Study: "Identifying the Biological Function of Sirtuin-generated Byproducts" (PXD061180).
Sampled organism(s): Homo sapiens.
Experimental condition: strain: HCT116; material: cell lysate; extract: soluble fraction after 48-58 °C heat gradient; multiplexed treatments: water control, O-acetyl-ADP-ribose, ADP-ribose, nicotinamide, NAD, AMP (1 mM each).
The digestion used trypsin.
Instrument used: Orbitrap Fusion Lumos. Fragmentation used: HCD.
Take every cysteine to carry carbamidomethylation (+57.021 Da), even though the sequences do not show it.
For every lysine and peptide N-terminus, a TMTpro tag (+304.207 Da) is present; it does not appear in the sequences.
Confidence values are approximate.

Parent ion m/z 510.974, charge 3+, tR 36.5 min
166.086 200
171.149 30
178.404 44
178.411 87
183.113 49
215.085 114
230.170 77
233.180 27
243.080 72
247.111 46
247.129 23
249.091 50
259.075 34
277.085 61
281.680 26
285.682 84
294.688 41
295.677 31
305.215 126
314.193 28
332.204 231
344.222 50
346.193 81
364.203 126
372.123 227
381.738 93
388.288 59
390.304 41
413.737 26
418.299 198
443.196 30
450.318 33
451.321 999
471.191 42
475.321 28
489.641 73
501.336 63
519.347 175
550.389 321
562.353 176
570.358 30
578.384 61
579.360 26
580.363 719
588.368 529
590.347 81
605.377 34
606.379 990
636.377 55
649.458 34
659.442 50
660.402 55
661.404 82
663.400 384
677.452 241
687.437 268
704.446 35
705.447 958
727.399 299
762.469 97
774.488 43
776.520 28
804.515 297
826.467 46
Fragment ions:
y1+: 451.321
y2+: 580.363
y3+: 727.399
y3++: 364.203
y4+: 826.467
y4++: 413.737
b1+: 418.299
b2+: 519.347
b3+: 606.379
b4+: 705.447
b5+: 804.515
y2-H2O+: 562.353
y2-H2O++: 281.680
y3-CH4SO+: 663.400
y3-CH4SO++: 332.204
y4-CH4SO+: 762.469
y4-CH4SO++: 381.738
b2-H2O+: 501.336
b3-H2O+: 588.368
b4-H2O+: 687.437
a1+: 390.304
a3+: 578.384
a4+: 677.452
a5+: 776.520
prec-CH4SO+++: 489.641
int(VM(+15.99)): 247.111
int(M(+15.99)E-CO): 249.091
int(M(+15.99)E-H2O): 259.075
int(M(+15.99)E): 277.085
intact tag: 305.215
Candidate peptides:
1. LTSVVM(+15.99)EK (confidence 99%)
Mods: oxidation on M6; Chemical formula: C55[13C]14H121N11[15N]4O20S; Monoisotopic mass: 1529.8984 Da; From protein: Cell division cycle protein 16 homolog (CDC16, Q13042); Precursor neutral mass: 1529.900 Da